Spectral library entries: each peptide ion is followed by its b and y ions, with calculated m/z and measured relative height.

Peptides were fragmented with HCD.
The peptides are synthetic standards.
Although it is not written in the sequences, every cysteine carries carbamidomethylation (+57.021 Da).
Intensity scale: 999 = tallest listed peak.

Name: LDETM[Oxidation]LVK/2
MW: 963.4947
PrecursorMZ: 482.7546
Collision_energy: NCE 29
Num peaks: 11
147.113 170 y1
229.118 400 b2
246.181 70 y2
358.161 30 b3
359.265 60 y3
459.209 10 b4
506.301 60 y4
606.244 80 b5
607.348 250 y5
736.391 679 y6
851.418 999 y7

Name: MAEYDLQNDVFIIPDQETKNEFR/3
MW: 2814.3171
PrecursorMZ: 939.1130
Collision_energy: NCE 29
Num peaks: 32
175.119 50 y1
203.085 250 b2
322.187 60 y2
332.127 360 b3
495.191 50 b4
565.273 60 y4
610.218 100 b5
632.302 769 y10 2+
688.844 270 y11 2+
745.386 50 y12 2+
794.416 70 y6
818.920 120 y13 2+
851.360 40 b7
868.454 80 y14 2+
923.458 50 y7
925.968 60 y15 2+
965.403 40 b8
982.989 160 y16 2+
1047.019 190 y17 2+
1051.517 130 y8
1103.561 120 y18 2+
1161.074 190 y19 2+
1166.544 60 y9
1179.499 70 b10
1242.606 110 y20 2+
1263.596 999 y10
1307.127 50 y21 2+
1326.567 40 b11
1342.646 50 y22 2+
1376.680 240 y11
1489.765 100 y12
1636.833 120 y13

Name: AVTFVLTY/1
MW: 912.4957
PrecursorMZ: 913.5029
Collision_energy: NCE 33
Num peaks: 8
171.113 213 b2
182.081 67 y1
272.160 651 b3
283.129 202 y2
419.229 999 b4
518.297 382 b5
631.381 45 b6
732.429 56 b7

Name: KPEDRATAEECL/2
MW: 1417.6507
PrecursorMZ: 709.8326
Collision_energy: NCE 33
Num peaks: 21
132.102 110 y1
226.155 290 b2
292.133 999 y2
355.198 70 b3
421.175 80 y3
435.227 60 b8 2+
470.225 100 b4
499.749 310 b9 2+
564.270 599 b10 2+
626.326 60 b5
644.285 749 b11 2+
645.785 230 y11 2+
697.363 40 b6
798.410 80 b7
869.448 120 b8
949.441 160 y8
998.490 330 b9
1064.468 150 y9
1127.533 490 b10
1193.510 230 y10
1290.563 909 y11

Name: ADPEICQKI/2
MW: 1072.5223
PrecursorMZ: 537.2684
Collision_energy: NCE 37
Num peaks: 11
132.102 210 y1
187.071 480 b2
260.197 589 y2
284.124 40 b3
388.255 210 y3
413.167 80 b4
444.236 999 y7 2+
548.286 899 y4
661.370 859 y5
790.413 629 y6
887.466 480 y7

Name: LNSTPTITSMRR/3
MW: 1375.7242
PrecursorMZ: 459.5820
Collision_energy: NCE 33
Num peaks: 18
175.119 200 y1
228.134 130 b2
315.166 20 b3
325.674 20 y5 2+
382.216 30 y6 2+
432.740 80 y7 2+
462.261 10 y3
481.266 999 y8 2+
531.790 140 y9 2+
549.293 40 y4
575.306 639 y10 2+
601.814 20 b11 2+
614.314 30 b6
632.327 539 y11 2+
650.340 60 y5
763.424 30 y6
864.472 20 y7
961.525 50 y8

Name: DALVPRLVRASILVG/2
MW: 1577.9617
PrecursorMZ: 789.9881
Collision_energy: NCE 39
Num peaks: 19
175.108 120 y2
187.071 460 b2
288.192 20 y3
300.155 809 b3
399.224 90 b4
488.308 20 y5
510.819 70 b9 2+
589.854 100 b11 2+
590.880 240 y11 2+
640.414 80 y12 2+
646.396 110 b12 2+
696.956 40 y13 2+
702.938 170 b13 2+
732.475 999 y14 2+
752.472 100 b14 2+
814.515 40 y8
864.530 30 b8
927.599 70 y9
1180.752 90 y11